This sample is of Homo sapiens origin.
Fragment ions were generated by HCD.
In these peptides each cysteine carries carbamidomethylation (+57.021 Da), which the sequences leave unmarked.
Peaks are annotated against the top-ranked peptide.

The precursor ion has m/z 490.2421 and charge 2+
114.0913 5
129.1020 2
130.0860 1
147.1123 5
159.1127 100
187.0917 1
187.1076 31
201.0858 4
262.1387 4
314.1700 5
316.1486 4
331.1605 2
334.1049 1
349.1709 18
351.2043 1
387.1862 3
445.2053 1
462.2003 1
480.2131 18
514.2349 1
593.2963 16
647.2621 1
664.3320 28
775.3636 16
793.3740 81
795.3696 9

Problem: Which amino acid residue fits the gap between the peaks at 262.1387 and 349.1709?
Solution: Gap of 87.0322 observed, consistent with residue mass 87.0320 for serine (S).

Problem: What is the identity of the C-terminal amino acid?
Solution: It is lysine (K).

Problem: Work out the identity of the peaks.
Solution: 147.1123 -> y1+, 262.1387 -> y2+, 349.1709 -> y3+, 480.2131 -> y4+, 593.2963 -> y5+, 664.3320 -> y6+, 793.3740 -> y7+, 187.1076 -> b2+, 316.1486 -> b3+, 387.1862 -> b4+, 129.1020 -> y1-H2O+, 130.0860 -> y1-NH3+, 331.1605 -> y3-H2O+, 462.2003 -> y4-H2O+, 775.3636 -> y7-H2O+, 159.1127 -> a2+, 201.0858 -> EA internal, 314.1700 -> EAL internal, 334.1049 -> MSD internal

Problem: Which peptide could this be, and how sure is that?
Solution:
* SVEALMSDK | very high

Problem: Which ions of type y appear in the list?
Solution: y1, y2, y3, y4, y5, y6 and y7.

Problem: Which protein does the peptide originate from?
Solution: Homeobox protein MSX-2 (MSX2, P35548), residues 48 to 56.

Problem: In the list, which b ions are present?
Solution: b2, b3 and b4.

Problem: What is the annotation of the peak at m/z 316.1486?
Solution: That peak, m/z 316.1486, is b3+: the first 3 residues (SVE), charge 1+.